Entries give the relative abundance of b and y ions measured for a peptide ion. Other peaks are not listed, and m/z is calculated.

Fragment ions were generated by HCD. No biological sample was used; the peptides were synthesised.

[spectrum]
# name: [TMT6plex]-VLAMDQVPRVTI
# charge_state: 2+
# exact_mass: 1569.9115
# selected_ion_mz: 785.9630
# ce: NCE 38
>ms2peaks
132.1019 [20] [y(1)]
233.1496 [70] [y(2)]
329.2386 [1000] [b(1)]
442.3227 [440] [b(2)]
513.3598 [350] [b(3)]
585.3719 [310] [y(5)]
620.3577 [200] [b(9)++]
644.4003 [190] [b(4)]
669.8919 [40] [b(10)++]
684.4403 [80] [y(6)]
720.4157 [100] [b(11)++]
759.4272 [780] [b(5)]
812.4988 [900] [y(7)]
887.4858 [450] [b(6)]
927.5258 [100] [y(8)]
986.5542 [320] [b(7)]
1058.5663 [160] [y(9)]
1129.6034 [330] [y(10)]
1242.6875 [430] [y(11)]

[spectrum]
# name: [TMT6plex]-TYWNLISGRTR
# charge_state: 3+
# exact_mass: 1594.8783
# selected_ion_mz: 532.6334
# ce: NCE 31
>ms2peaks
175.1190 [220] [y(1)]
245.1482 [30] [y(4)++]
276.1666 [60] [y(2)]
288.6642 [80] [y(5)++]
331.2179 [80] [b(1)]
345.2063 [150] [y(6)++]
401.7483 [100] [y(7)++]
458.7698 [60] [y(8)++]
489.2892 [130] [y(4)]
494.2812 [360] [b(2)]
551.8094 [60] [y(9)++]
576.3212 [700] [y(5)]
633.3411 [120] [y(10)++]
660.8668 [90] [b(9)++]
680.3605 [270] [b(3)]
689.4053 [320] [y(6)]
711.3906 [150] [b(10)++]
794.4034 [1000] [b(4)]
802.4894 [50] [y(7)]
907.4875 [520] [b(5)]
916.5323 [30] [y(8)]
1020.5716 [30] [b(6)]

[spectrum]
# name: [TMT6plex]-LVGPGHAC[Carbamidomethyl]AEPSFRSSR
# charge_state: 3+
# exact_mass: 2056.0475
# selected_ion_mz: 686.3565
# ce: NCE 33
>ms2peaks
175.1190 [540] [y(1)]
262.1510 [70] [y(2)]
326.6799 [30] [y(5)++]
343.2543 [540] [b(1)]
349.1830 [130] [y(3)]
395.7423 [580] [b(6)++]
418.7223 [450] [y(7)++]
431.2608 [220] [b(7)++]
442.3227 [310] [b(2)]
499.3441 [440] [b(3)]
505.2841 [20] [y(4)]
511.2762 [160] [b(8)++]
518.7621 [40] [y(9)++]
546.7947 [50] [b(9)++]
596.3969 [40] [b(4)]
598.7775 [40] [y(10)++]
611.3160 [70] [b(10)++]
653.4184 [1000] [b(5)]
702.8255 [50] [y(12)++]
731.3362 [40] [y(13)++]
779.8626 [130] [y(14)++]
790.4773 [90] [b(6)]
808.3734 [180] [y(15)++]
836.4373 [220] [y(7)]
857.9075 [140] [y(16)++]
861.5144 [70] [b(7)]
941.9752 [90] [b(16)++]
965.4799 [40] [y(8)]
1036.5171 [50] [y(9)]
1196.5477 [80] [y(10)]
1221.6248 [60] [b(10)]
1267.5848 [50] [y(11)]
1404.6437 [30] [y(12)]

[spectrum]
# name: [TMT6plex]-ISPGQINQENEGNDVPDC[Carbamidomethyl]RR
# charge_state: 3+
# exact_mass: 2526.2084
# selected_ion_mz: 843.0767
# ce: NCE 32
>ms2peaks
175.1190 [100] [y(1)]
246.1290 [690] [y(3)++]
303.6425 [20] [y(4)++]
331.2201 [20] [y(2)]
343.2543 [170] [b(1)]
352.1689 [210] [y(5)++]
401.7031 [1000] [y(6)++]
430.2863 [160] [b(2)]
459.2165 [20] [y(7)++]
491.2507 [120] [y(3)]
544.7487 [150] [y(9)++]
584.3605 [30] [b(4)]
606.2776 [20] [y(4)]
609.2700 [30] [y(10)++]
666.2915 [70] [y(11)++]
703.3304 [40] [y(5)]
712.4191 [130] [b(5)]
730.8128 [20] [y(12)++]
802.3988 [60] [y(6)]
825.5032 [100] [b(6)]
939.5461 [40] [b(7)]
1049.4719 [60] [y(18)++]
1067.6046 [40] [b(8)]
1092.9880 [130] [y(19)++]
1177.0557 [40] [b(19)++]
1196.6472 [50] [b(9)]
1725.8241 [40] [b(14)]

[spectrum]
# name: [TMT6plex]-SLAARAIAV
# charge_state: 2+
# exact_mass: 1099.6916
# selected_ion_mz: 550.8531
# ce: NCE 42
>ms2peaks
118.0863 [40] [y(1)]
189.1234 [80] [y(2)]
317.2022 [100] [b(1)]
364.7345 [240] [b(5)++]
400.2530 [60] [b(6)++]
430.2863 [110] [b(2)]
456.7950 [70] [b(7)++]
492.3136 [50] [b(8)++]
501.3234 [1000] [b(3)]
529.3456 [20] [y(5)]
572.3605 [150] [b(4)]
600.3828 [30] [y(6)]
671.4199 [40] [y(7)]
784.5040 [60] [y(8)]

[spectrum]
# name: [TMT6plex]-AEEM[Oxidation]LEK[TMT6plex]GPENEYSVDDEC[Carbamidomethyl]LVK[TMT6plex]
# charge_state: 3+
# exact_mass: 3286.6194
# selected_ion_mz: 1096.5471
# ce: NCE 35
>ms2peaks
301.2073 [230] [b(1)]
376.2757 [1000] [y(1)]
430.2499 [280] [b(2)]
475.3441 [340] [y(2)]
559.2925 [300] [b(3)]
588.4282 [160] [y(3)]
653.3599 [90] [b(7)++]
681.8706 [70] [b(8)++]
706.3279 [50] [b(4)]
748.4589 [270] [y(4)]
794.9183 [40] [b(10)++]
851.9398 [60] [b(11)++]
877.5015 [380] [y(5)]
916.4611 [150] [b(12)++]
948.4546 [90] [b(6)]
992.5284 [410] [y(6)]
997.9927 [40] [b(13)++]
1107.5553 [360] [y(7)]
1170.5933 [80] [y(16)++]
1206.0698 [60] [b(17)++]
1206.6238 [160] [y(8)]
1235.1146 [60] [y(17)++]
1291.6566 [40] [y(18)++]
1293.6558 [290] [y(9)]
1456.7191 [180] [y(10)]
1585.7617 [50] [y(11)]
1699.8047 [90] [y(12)]
1982.9215 [50] [y(15)]

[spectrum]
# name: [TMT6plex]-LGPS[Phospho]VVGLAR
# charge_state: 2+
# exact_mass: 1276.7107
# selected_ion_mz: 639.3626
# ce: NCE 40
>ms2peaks
175.1190 [1000] [y(1)]
246.1561 [130] [y(2)]
343.2543 [890] [b(1)]
359.2401 [50] [y(3)]
400.2757 [630] [b(2)]
416.2616 [280] [y(4)]
497.3285 [40] [b(3)]
515.3300 [200] [y(5)]
614.3984 [290] [y(6)]
862.4637 [20] [b(6)]
919.4852 [50] [b(7)]